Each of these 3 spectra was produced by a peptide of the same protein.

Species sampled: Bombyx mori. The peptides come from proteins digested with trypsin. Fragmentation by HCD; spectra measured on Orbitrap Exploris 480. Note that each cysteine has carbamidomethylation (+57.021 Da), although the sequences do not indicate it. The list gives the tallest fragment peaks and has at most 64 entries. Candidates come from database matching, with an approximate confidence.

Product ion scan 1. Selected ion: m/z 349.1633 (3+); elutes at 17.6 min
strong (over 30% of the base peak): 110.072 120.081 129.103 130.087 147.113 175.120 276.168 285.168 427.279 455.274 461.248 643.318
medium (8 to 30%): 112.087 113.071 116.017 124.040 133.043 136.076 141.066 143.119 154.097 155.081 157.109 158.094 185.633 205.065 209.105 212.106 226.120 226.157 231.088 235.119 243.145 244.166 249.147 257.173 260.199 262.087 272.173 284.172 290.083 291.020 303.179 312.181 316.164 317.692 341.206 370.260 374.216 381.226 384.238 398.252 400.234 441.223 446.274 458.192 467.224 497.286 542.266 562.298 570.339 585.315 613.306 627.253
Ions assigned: 175.12 y1; 312.18 y2; 441.22 y3; 542.27 y4; 643.32 y5; 157.11 y1-H2O; 158.09 y1-NH3; 212.11 y3-H2O 2+; 458.19 y7-NH3 2+; 110.07 immonium H; 112.09 immonium R-NH3; 133.04 immonium C(cam)
Leading candidate: ICETTEHR - confident, 98%

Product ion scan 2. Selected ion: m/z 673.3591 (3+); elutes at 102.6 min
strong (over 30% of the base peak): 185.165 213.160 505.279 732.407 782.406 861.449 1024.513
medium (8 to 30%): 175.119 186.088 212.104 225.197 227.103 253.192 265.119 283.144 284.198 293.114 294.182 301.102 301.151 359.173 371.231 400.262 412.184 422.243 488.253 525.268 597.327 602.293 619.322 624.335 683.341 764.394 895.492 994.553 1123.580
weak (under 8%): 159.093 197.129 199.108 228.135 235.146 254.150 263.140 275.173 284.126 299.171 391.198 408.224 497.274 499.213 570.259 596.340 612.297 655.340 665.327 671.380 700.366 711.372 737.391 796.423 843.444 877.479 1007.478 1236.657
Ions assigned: 294.18 y2; 408.22 y3; 505.28 y4; 619.32 y5; 732.41 y6; 861.45 y7; 1024.51 y8; 1123.58 y9; 1236.66 y10; 711.37 y12 2+; 213.16 b2; 284.20 b3; 371.23 b4; 597.33 b6; 782.41 b8; 895.49 b9; 994.55 b10; 391.20 y3-NH3; 488.25 y4-NH3; 602.29 y5-NH3; 843.44 y7-H2O; 1007.48 y8-NH3; 764.39 b8-H2O; 877.48 b9-H2O; 185.17 a2; 186.09 GQ internal; 199.11 PE-CO internal; 212.10 NP internal; 227.10 PE internal; 228.14 LN internal; 235.15 VY-CO internal; 263.14 VY internal; 265.12 YE-CO internal; 284.13 PEG internal; 293.11 YE internal; 299.17 GQL internal; 359.17 PNF internal; 412.18 PEGQ internal; 525.27 PEGQL internal; 624.34 PEGQLV internal
Leading candidate: VLASPEGQLVYELNPNFK - confident, 99%

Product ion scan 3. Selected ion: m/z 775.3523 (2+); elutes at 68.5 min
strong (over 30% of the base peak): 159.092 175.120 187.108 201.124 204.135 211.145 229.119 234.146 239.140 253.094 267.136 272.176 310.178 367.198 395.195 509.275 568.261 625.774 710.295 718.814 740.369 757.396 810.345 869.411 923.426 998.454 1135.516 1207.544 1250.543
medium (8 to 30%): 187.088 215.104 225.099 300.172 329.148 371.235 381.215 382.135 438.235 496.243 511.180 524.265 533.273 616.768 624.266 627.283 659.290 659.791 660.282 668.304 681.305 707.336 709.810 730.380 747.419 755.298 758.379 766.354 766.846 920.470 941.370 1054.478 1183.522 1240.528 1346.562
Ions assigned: 310.18 y2; 367.20 y3; 496.24 y4; 627.28 y5; 740.37 y6; 869.41 y7; 998.45 y8; 1135.52 y9; 568.26 y9 2+; 1250.54 y10; 625.77 y10 2+; 718.81 y11 2+; 300.17 b2; 681.31 b5; 810.35 b6; 923.43 b7; 1054.48 b8; 1183.52 b9; 1240.53 b10; 616.77 y10-H2O 2+; 709.81 y11-H2O 2+; 710.30 y11-NH3 2+; 272.18 a2; 766.35 p-H2O 2+; 766.85 p-NH3 2+; 225.10 DH-CO internal; 253.09 DH internal; 382.14 DHE internal; 511.18 DHEE internal; 159.09 immonium W
Leading candidate: IWDHEELMEGYK - confident, 99%

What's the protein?
Asparagine--tRNA ligase, cytoplasmic (A0A8R2AHG8).

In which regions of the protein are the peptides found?
ICETTEHR (123-130), VLASPEGQLVYELNPNFK (371-388), IWDHEELMEGYK (485-496).

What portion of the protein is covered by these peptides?
38 out of 554 residues (7%).